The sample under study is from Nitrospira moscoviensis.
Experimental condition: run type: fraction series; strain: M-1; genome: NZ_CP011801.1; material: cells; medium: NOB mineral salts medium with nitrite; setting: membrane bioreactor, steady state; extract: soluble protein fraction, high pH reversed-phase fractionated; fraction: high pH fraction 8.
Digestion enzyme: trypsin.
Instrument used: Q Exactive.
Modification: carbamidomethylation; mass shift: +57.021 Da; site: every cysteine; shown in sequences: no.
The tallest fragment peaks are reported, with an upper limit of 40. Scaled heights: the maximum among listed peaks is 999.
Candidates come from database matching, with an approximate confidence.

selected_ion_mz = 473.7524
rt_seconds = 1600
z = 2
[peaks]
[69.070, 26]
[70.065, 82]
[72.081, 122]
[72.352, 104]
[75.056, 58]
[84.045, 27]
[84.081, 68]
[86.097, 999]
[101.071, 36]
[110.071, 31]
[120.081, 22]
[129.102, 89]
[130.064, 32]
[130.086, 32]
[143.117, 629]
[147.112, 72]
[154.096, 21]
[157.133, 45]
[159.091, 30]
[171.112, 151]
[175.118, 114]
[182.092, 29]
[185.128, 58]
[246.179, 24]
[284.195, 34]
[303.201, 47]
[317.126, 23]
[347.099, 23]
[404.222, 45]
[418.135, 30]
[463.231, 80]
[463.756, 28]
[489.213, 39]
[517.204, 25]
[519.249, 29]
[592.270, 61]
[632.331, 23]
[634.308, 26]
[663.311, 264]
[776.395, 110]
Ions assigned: y1 +K 147.112, y2 +V 246.179, y3 +G 303.201, y4 +C 463.231, y5 +E 592.270, y6 +A 663.311, y7 +I 776.395, b2 +GI 171.112, b3 +I 284.195, y1-18 129.102, y1-17 130.086, a2 143.117, IA-28 internal 157.133, IA internal 185.128, CGV internal 317.126, ECG internal 347.099, AECG internal 418.135, immonium V 72.081, immonium E-18 84.045, immonium K-17 84.081, immonium L/I 86.097
Interpretation: GIIAECGVK
Chance of being right: 99%
Theoretical neutral mass: 945.4954 Da
Mass error: -5.4 ppm
Backbone bonds with an ion: 7 of 8
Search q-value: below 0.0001
Protein's organism: Nitrospira moscoviensis